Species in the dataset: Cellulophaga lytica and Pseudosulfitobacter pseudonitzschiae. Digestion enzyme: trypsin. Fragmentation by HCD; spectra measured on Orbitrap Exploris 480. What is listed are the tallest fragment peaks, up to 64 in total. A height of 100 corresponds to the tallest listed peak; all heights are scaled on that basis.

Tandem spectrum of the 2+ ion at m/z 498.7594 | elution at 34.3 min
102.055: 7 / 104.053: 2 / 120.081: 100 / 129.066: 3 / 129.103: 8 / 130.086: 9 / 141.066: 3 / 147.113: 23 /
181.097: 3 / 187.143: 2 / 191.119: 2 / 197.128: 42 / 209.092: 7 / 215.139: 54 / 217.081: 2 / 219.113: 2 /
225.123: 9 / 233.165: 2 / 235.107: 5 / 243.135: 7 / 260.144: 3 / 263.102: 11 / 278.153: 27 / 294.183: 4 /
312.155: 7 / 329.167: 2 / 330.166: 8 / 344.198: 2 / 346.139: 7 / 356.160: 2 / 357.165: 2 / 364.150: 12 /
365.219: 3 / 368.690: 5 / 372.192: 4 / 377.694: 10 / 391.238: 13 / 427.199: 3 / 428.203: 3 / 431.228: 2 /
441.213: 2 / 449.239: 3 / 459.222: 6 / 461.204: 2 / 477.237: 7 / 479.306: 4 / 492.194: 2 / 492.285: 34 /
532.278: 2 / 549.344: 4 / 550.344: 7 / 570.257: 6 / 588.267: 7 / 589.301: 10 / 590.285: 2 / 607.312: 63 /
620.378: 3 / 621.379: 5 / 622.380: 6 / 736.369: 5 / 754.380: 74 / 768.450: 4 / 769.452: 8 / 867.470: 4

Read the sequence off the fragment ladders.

For the precursor at m/z 498.7594 in charge state 2+, the neutral mass is 995.504 Da.

Reading from the C-terminal end, the y series starts at water plus a proton (19.018):
y1 147.113: +128.095 = K
y2 278.153: +131.040 = M
y3 391.238: +113.085 = L/I
y4 492.285: +101.047 = T
y5 607.312: +115.027 = D
y6 754.380: +147.068 = F
y7 867.470: +113.090 = L/I
End of the y ladder to MH+: 129.04 = E

The spectrum matches ELFDTLMK, whose calculated mass is 995.500 Da. Note that the steps do not separate L from I.

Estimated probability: 99%
Fragment annotation: 102.055 is a1 | 104.053 is imm. M | 120.081 is imm. F | 129.103 is y1-18 | 130.086 is y1-17 | 147.113 is y1 | 215.139 is a2 | 217.081 is internal DT | 225.123 is b2-18 | 235.107 is internal FD-28 | 243.135 is b2 | 260.144 is y2-18 | 263.102 is internal FD | 278.153 is y2 | 312.155 is internal DTL-18 | 330.166 is internal DTL | 346.139 is internal FDT-18 | 364.150 is internal FDT | 368.690 is y6-18^2+ | 372.192 is b3-18 | 377.694 is y6^2+ | 391.238 is y3 | 461.204 is internal DTLM | 477.237 is internal LFDT | 492.285 is y4 | 588.267 is b5-18 | 589.301 is y5-18 | 590.285 is y5-17 | 607.312 is y5 | 736.369 is y6-18 | 754.380 is y6 | 867.470 is y7